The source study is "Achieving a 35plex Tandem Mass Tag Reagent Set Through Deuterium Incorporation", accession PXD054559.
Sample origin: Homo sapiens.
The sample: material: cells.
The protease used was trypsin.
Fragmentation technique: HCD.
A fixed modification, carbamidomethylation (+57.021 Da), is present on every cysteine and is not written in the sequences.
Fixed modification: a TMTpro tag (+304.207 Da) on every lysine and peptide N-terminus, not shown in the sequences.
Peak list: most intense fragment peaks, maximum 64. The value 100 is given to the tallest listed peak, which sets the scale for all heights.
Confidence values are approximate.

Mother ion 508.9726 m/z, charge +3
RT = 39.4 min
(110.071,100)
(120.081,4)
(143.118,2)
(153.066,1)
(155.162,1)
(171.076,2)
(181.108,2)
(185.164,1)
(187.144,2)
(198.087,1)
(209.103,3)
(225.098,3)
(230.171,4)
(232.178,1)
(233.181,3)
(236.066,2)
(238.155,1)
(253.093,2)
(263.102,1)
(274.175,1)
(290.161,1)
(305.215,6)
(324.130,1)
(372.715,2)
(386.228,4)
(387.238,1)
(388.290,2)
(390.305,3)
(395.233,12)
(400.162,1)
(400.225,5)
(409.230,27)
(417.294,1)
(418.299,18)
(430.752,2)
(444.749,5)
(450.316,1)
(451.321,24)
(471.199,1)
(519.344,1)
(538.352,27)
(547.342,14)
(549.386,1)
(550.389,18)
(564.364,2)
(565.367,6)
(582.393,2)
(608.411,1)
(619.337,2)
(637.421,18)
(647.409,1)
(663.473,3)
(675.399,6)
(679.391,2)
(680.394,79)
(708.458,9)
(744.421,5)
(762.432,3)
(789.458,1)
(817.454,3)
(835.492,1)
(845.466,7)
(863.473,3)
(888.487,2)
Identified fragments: 451.32 y1; 538.35 y2; 637.42 y3; 708.46 y4; 418.30 b1; 565.37 b2; 680.39 b3; 817.45 b4; 409.23 b4²⁺; 888.49 b5; 444.75 b5²⁺; 400.23 b4-H2O²⁺; 390.31 a1; 789.46 a4; 181.11 internal HA-CO; 209.10 internal HA; 225.10 internal DH-CO; 253.09 internal DH; 263.10 internal FD; 324.13 internal DHA; 400.16 internal FDH; 471.20 internal FDHA; 110.07 imm(H); 120.08 imm(F); 305.22 cleaved tag
Proposed peptide: LFDHAVSK (confidence 99%)
Elemental formula: C58[13C]14H115N13[15N]4O18
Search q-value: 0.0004
Protein: Long-chain-fatty-acid--CoA ligase 4 (ACSL4, O60488)
Protein positions: 82-89
Neutral mass: 1523.896 Da
Residues whose order the peaks leave open: none